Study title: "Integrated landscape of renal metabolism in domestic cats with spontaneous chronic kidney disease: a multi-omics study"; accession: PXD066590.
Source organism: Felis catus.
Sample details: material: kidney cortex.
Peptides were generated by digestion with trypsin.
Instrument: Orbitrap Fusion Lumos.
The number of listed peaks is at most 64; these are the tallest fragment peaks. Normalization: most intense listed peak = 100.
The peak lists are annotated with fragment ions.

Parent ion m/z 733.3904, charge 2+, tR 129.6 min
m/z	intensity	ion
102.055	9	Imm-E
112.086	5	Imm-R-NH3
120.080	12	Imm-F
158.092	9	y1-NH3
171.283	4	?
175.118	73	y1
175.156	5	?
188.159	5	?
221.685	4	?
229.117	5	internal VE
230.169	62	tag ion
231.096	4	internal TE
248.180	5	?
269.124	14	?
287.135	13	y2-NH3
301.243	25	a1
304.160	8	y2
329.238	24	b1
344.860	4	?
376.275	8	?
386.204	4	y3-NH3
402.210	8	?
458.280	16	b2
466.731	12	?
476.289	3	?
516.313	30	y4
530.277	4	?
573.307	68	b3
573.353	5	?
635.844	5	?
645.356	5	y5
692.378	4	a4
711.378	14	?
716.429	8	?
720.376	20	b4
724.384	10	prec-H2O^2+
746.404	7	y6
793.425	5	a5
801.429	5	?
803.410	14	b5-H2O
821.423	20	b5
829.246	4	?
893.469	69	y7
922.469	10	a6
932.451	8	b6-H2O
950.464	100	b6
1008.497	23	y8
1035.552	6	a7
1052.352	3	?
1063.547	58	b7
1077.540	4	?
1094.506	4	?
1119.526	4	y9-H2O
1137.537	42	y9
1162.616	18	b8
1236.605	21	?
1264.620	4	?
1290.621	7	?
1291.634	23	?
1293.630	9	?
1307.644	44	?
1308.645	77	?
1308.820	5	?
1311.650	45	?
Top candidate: [+229.1629]-VEDFTELVER (99%)
Formula: C62[13C]4H105N14[15N]O22
Cleavages seen: 9 of 9
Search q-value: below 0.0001
Source protein: Glycine cleavage system P protein (GLDC, A0ABI7X759)
Position in protein: 272-281
Order not fixed by the main ion series: none